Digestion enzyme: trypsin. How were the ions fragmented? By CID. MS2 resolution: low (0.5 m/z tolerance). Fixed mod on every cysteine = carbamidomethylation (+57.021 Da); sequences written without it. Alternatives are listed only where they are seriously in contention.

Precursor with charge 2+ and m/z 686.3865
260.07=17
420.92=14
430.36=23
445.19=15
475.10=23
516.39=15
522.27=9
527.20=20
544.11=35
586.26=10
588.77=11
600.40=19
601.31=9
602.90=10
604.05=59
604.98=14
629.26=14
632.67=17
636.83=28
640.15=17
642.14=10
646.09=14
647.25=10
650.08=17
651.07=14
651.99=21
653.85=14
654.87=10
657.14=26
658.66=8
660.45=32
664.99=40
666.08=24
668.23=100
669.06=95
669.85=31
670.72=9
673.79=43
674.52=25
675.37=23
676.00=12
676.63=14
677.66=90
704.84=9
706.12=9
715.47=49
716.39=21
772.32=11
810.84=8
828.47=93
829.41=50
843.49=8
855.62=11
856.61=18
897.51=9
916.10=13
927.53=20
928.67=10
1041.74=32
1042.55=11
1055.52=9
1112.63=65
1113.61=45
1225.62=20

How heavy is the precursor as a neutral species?
Neutral mass = 2 × (m/z − 1.00728) = 1370.758 Da.

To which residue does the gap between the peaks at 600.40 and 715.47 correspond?
The difference is 115.07, which corresponds to aspartate (D), residue mass 115.03.

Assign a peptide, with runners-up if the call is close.
VCANVLDGLLGLK
ID confidence: confident, 99%
Other possibilities: none found

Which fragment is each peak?
260.07 → b(2) or y(2)
430.36 → y(4)
445.19 → b(4)
516.39 → a(5)
527.20 → b(5)-17
544.11 → b(5)
600.40 → y(6)
601.31 → y(6) M+1
636.83 → y(12)^2+
677.66 → precursor-18^2+
715.47 → y(7)
716.39 → y(7) M+1
772.32 → b(7)
828.47 → y(8)
927.53 → y(9)
928.67 → y(9) M+1
1041.74 → y(10)
1042.55 → y(10) M+1
1055.52 → b(10)
1112.63 → y(11) or b(11)
1225.62 → b(12)

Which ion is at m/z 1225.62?
Ion b(12) is the peak at m/z 1225.62: the first 12 residues (VCANVLDGLLGL), charge 1+.

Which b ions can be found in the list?
b4, b5, b7, b10 and b12.

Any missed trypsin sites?
Count: 0.